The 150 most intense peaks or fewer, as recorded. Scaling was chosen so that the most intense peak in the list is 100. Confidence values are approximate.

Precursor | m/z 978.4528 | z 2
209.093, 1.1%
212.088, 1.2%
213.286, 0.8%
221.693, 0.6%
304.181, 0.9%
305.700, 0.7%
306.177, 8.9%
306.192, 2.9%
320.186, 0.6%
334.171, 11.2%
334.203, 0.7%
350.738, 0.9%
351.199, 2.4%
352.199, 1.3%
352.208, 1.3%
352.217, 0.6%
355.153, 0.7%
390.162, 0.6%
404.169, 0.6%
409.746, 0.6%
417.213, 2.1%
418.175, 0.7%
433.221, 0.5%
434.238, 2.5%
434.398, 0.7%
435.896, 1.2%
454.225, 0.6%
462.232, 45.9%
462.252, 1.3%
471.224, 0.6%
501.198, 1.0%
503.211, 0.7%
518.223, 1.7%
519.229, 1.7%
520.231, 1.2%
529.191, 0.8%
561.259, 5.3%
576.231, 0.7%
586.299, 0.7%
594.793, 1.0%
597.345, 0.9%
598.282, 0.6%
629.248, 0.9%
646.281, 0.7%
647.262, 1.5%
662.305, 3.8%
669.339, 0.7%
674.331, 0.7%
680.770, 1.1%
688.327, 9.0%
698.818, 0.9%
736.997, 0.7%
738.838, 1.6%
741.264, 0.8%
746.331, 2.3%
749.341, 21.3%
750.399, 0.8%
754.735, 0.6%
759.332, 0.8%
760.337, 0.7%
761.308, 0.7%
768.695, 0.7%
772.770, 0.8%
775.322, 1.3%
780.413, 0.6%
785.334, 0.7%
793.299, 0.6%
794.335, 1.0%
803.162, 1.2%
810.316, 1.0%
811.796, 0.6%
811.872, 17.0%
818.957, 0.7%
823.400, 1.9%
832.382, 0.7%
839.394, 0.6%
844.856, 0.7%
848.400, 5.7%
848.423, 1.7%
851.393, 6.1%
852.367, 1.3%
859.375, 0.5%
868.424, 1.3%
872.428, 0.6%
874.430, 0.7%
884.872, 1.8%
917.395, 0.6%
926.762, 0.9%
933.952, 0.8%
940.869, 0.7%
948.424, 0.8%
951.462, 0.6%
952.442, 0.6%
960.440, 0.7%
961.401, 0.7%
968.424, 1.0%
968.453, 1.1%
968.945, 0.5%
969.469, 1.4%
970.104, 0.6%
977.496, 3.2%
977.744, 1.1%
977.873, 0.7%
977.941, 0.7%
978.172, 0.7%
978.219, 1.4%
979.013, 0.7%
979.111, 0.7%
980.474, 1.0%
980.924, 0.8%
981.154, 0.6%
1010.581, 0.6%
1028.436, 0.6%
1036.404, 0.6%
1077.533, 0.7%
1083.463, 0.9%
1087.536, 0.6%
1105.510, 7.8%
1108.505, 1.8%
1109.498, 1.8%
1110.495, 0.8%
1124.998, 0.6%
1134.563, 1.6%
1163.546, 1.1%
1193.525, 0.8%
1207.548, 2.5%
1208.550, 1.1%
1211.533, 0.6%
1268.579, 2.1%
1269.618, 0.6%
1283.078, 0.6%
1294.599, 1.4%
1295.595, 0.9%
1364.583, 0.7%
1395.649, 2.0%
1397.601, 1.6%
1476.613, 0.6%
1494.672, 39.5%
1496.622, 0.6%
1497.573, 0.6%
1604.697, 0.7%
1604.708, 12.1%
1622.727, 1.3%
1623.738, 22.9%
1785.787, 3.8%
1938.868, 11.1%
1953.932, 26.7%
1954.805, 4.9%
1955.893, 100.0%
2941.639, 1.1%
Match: (+57.02)-LYQPEYQEVSTEEQR
Estimated probability: 90%
Could also be: none
Mods: carbamidomethylation on the N-terminus
Elemental formula: C84H126N22O32
Theoretical neutral mass: 1954.8909 Da
Explained intensity: 66%
Backbone bonds with an ion: 10 of 14
Protein match: Hypoxia up-regulated protein 1 (Hyou1, Q9JKR6)
Position in protein: 754-768
Order not shown by the fragments: Q7-E8, E12-R15
Annotated peaks: 306.177 a2, 334.171 b2, 390.162 int PEY, 434.238 a3, 462.232 b3, 518.223 int YQPE, 561.259 y4, 647.262 int PEYQE, 662.305 y5, 688.327 b5, 738.838 y12-H2O++, 746.331 int PEYQEV, 749.341 y6, 811.872 y13++, 823.400 a6, 848.400 y7, 851.393 b6, 884.872 y14-NH3++, 960.440 y8-NH3, 1105.510 y9, 1108.505 b8, 1207.548 b9, 1208.550 b9 13C, 1268.579 y10, 1294.599 b10, 1295.595 b10 13C, 1395.649 b11, 1397.601 y11, 1494.672 y12, 1604.708 y13-H2O, 1622.727 y13, 1785.787 y14, 1955.893 prec

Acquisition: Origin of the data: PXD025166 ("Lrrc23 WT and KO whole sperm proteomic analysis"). Organism(s): Mus musculus. Conditions of this sample: material: sperm; genotype: wild type; extract: urea lysate, trypsin digest. The sample was digested using trypsin. Data acquired on timsTOF Pro.